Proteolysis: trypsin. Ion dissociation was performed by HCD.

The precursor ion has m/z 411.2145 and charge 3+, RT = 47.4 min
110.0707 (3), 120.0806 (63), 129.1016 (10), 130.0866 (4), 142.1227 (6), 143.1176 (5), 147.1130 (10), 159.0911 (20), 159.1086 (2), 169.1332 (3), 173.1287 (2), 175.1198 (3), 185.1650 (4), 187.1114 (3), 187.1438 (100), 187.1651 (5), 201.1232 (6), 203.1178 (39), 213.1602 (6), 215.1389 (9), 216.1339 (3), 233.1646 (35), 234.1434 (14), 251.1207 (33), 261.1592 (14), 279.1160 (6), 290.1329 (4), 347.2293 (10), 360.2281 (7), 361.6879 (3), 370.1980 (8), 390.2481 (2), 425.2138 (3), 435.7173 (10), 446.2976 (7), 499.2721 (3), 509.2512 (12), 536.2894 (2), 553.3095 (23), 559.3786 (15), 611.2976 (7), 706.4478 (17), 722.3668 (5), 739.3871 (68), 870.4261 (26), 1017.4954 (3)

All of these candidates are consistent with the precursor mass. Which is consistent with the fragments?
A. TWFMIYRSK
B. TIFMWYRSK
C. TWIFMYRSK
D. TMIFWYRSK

TIFMWYRSK, option B.

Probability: 0.99
Assignments: imm F 120.08, y1-H2O 129.10, y1-NH3 130.09, y1 147.11, imm W 159.09, y3-NH3²⁺ 187.11, a2 187.14, b2 215.14, y2-H2O 216.13, int. IF-CO 233.16, y2 234.14, int. FM-CO 251.12, int. IF 261.16, int. FM 279.12, y5-NH3²⁺ 361.69, y5²⁺ 370.20, y3 390.25, y6²⁺ 435.72, y7²⁺ 509.25, y4 553.31, y5-NH3 722.37, y5 739.39, y6 870.43, y7 1017.50